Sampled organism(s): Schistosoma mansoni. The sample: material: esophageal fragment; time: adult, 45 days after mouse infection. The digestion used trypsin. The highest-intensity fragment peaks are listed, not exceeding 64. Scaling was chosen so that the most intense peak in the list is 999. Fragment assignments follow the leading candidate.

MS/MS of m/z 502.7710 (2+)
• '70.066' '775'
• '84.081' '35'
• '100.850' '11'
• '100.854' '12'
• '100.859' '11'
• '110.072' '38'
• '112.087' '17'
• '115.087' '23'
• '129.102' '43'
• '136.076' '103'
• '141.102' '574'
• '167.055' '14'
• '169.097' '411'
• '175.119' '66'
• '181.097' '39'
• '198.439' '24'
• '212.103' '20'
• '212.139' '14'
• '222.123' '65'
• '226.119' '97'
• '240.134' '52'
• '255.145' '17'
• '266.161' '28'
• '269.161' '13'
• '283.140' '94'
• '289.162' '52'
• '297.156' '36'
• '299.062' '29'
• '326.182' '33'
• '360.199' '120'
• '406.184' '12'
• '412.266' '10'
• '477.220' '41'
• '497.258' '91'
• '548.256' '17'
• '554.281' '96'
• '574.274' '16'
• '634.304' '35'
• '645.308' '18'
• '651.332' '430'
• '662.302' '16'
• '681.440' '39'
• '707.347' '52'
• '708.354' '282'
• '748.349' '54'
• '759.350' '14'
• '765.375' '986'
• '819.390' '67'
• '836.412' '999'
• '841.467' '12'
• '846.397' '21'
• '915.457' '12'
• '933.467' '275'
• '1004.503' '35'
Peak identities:
* 412.266 = y3 +HKK
* 681.440 = y6 +GLV
* 841.467 = y7 +C[Carbamidomethyl]
* 129.102 = y1-18
* 84.081 = Imm-K-17
* 110.072 = Imm-H
* 136.076 = Imm-Y
Proposed peptides:
  YC[Carbamidomethyl]GLVHKK (prob. 0.90)
Mods: carbamidomethylation on C2
Molecular formula: C45H73N13O11S
Precursor mass error: +0.1 ppm
Intensity explained: 4%
Cleavages seen: 3 of 7
Protein match: Large ribosomal subunit protein eL28 (G4VSC8)
Neutral mass: 1003.527 Da
Order not fixed by the main ion series: G3-V5, H6-K8